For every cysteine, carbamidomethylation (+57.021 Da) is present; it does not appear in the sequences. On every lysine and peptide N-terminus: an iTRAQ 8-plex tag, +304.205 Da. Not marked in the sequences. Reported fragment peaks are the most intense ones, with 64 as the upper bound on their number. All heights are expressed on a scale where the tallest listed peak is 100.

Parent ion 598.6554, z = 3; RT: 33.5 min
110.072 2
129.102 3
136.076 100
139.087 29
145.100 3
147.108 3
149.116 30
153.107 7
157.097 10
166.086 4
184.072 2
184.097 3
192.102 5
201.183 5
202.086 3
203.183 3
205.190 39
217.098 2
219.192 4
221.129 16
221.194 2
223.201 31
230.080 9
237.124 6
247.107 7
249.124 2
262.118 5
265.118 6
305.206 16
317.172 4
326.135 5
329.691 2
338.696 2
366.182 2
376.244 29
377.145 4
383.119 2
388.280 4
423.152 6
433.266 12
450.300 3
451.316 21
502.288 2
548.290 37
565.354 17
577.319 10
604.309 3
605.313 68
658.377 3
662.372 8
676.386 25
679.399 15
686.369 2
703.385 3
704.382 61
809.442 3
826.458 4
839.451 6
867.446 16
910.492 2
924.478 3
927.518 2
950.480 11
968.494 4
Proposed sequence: AGN(+0.98)GVYTFNNK
Est. probability: 0.99
Chemical formula: C66[13C]14H124N20[15N]2O24 | Precursor mass error: -7.0 ppm | Matched intensity: 62%
Fragment annotation: 129.102 -> internal-GV-CO, 136.076 -> immonium Y, 157.097 -> internal-GV, 262.118 -> internal-FN, 376.244 -> b1, 433.266 -> b2, 451.316 -> y1, 548.290 -> b3, 565.354 -> y2, 577.319 -> a4, 605.313 -> b4, 662.372 -> y3-NH3, 676.386 -> a5, 679.399 -> y3, 686.369 -> b5-H2O, 704.382 -> b5, 809.442 -> y4-NH3, 826.458 -> y4, 839.451 -> a6, 867.446 -> b6, 910.492 -> y5-NH3, 927.518 -> y5, 950.480 -> b7-H2O, 968.494 -> b7

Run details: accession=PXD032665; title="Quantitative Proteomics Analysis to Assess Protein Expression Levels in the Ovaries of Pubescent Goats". Sample origin: Capra hircus. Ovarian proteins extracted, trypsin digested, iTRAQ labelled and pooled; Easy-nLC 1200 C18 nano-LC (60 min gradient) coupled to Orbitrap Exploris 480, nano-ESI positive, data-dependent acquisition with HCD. Experimental condition: strain: Anhui white goat; material: ovary; itraq mix: prepubertal and pubertal ovaries. The digest was prepared with trypsin.